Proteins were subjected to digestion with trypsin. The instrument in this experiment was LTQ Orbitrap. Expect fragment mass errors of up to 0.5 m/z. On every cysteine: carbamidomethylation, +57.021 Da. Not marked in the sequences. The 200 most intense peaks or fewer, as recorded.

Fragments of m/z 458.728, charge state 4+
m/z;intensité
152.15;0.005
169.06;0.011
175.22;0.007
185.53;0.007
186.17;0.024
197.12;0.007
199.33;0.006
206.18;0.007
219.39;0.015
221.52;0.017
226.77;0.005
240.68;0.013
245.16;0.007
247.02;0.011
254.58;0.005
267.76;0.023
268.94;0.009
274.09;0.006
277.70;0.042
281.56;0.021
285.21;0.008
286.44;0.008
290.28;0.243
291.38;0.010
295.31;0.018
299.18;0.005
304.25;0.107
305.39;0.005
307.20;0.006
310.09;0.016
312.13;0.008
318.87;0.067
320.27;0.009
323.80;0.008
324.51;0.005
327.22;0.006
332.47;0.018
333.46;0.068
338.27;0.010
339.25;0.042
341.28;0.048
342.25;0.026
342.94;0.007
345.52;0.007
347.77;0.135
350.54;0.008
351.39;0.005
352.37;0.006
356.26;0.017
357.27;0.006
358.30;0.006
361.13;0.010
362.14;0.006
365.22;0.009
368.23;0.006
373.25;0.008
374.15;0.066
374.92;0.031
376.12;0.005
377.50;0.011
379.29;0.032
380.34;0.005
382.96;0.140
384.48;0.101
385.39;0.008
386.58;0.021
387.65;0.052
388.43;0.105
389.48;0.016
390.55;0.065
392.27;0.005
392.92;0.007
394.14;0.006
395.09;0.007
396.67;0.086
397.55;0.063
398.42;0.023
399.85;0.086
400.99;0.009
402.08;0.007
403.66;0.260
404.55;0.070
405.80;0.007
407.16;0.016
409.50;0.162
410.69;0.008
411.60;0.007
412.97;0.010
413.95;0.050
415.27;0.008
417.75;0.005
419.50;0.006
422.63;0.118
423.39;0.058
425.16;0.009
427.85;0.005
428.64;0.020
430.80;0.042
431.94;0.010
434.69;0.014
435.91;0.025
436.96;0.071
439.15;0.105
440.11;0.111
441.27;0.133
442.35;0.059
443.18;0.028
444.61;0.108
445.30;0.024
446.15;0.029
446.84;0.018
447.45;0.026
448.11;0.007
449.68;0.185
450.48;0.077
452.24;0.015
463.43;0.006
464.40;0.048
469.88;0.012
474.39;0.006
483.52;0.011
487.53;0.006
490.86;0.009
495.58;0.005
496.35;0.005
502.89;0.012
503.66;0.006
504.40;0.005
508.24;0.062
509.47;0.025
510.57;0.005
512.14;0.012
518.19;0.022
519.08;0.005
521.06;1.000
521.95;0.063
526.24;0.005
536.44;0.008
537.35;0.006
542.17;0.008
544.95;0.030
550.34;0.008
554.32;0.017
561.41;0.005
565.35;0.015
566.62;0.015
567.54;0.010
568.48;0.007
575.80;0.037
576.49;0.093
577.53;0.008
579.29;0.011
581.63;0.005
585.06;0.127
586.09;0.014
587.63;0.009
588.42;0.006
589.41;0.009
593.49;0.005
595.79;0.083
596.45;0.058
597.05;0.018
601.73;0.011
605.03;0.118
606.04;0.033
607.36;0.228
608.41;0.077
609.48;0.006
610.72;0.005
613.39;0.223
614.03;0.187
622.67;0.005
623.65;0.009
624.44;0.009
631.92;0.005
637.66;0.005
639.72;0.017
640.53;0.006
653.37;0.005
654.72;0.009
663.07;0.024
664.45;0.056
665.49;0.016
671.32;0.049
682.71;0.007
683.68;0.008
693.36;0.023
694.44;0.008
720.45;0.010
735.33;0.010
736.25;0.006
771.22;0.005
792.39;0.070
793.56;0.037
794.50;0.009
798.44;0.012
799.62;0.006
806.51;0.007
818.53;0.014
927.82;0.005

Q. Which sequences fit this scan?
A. {"AEHGLVGQLEDELHER": 0.99}

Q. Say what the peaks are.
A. 521.06 is y8++, 607.36 is b6, 613.39 is y10++, 409.50 is y10+++, 347.77 is y8+++, 441.27 is y3, 585.06 is y9++, 304.25 is y2, 399.85 is y6++, 396.67 is b8++, 608.41 is b6 M+1, 792.39 is b8, 508.24 is b5, 664.45 is b7, 793.56 is b8 M+1, 663.07 is y11++, 665.49 is b7 M+1

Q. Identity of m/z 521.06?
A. The peak at m/z 521.06 is assigned to y8++, which represents the last 8 residues (LEDELHER), charge 2+.

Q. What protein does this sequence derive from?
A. Protein BNI1 (BNI1, P41832), residues 748 to 763.

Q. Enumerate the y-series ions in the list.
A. y2, y3, y6, y8, y9, y10 and y11.

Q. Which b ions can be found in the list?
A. b5, b6, b7 and b8.